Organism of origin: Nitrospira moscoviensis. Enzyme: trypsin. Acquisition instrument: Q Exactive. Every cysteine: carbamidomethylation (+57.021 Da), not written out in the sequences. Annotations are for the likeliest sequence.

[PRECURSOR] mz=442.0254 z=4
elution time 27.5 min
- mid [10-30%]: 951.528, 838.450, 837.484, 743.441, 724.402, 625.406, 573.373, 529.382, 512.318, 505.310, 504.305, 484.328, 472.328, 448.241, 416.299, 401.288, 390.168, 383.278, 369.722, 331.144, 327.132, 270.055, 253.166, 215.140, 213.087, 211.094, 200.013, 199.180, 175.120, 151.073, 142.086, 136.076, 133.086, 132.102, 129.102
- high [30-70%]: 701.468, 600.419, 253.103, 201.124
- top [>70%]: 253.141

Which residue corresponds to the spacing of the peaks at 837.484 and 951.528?
gap=114.044; residue=asparagine (N); residue mass=114.043

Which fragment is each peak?
416.299 -> y3 +IRK; 529.382 -> y4 +L; 600.419 -> y5 +A; 701.468 -> y6 +T; 383.278 -> b3 +ILR; 625.406 -> b5 +IE; 837.484 -> b7 +PD; 951.528 -> b8 +N; 129.102 -> y1-H2O; 199.180 -> a2; 327.132 -> internal PDN; 512.318 -> internal LRIE

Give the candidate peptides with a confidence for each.
ILRIEPDNLTALIRK
ID confidence: 99%

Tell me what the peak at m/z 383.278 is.
m/z 383.278 = b3; the first 3 residues (ILR), charge 1+.